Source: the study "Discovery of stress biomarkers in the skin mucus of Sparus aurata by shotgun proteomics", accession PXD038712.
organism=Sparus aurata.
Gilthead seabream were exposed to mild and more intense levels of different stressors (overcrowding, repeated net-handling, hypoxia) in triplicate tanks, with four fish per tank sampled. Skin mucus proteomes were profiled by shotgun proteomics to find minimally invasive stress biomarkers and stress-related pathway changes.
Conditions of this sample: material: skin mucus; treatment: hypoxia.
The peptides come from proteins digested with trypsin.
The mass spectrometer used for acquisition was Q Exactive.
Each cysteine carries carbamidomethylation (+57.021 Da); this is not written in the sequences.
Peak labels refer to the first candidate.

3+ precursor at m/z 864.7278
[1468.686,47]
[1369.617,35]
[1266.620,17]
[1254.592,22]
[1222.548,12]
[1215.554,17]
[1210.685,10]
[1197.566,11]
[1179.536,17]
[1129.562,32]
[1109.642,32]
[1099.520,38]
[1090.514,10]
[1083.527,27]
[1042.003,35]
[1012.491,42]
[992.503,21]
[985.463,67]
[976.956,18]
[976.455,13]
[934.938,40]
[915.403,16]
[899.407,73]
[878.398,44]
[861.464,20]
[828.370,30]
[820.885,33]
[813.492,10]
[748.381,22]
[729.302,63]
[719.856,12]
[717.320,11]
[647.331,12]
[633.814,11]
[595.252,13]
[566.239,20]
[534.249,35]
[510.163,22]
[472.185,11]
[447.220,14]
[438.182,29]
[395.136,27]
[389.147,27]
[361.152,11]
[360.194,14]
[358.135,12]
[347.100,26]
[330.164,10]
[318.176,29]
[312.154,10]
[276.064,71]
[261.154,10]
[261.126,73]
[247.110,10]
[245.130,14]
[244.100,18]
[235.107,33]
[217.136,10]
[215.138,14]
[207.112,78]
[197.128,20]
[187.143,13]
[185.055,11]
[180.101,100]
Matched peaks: 187.14 -> int(LT-CO) | 197.13 -> int(LT-H2O) | 207.11 -> a2+ | 215.14 -> int(LT) | 217.14 -> int(ML-CO) | 235.11 -> b2+ | 245.13 -> int(ML) | 261.15 -> y2+ | 276.06 -> int(CD) | 312.15 -> int(DLT-H2O) | 318.18 -> y3+ | 330.16 -> int(DLT) | 347.10 -> int(ACD) | 389.15 -> int(CDL) | 395.14 -> b3+ | 447.22 -> y4+ | 510.16 -> b4+ | 534.25 -> y5+ | 633.81 -> y11++ | 647.33 -> y6+ | 719.86 -> y13++ | 748.38 -> y7+ | 820.89 -> y15++ | 861.46 -> y8+ | 878.40 -> y16++ | 934.94 -> y17++ | 976.46 -> y18-H2O++ | 976.96 -> y18-NH3++ | 985.46 -> y18++ | 992.50 -> y9+ | 1042.00 -> y19++ | 1090.51 -> y20-H2O++ | 1099.52 -> y20++ | 1129.56 -> y10+ | 1179.54 -> y21++ | 1266.62 -> y11+
Proposed peptide: YACDLTLDSDTAHHMLTLSEGNK
Assignment confidence: 0.99
Lower-ranked matches: none
PTMs: only the fixed ones
Chemical formula: C108H170N30O40S2
Precursor error: -0.6 ppm
Explained intensity: 54%
From protein: B30.2/SPRY domain-containing protein (LOC115570627, A0A671Y2X0)
Location: 515-537
Taxon: Sparus aurata
Residues the ladder does not order: Y1-A2, S9-D10, T11-A12, N22-K23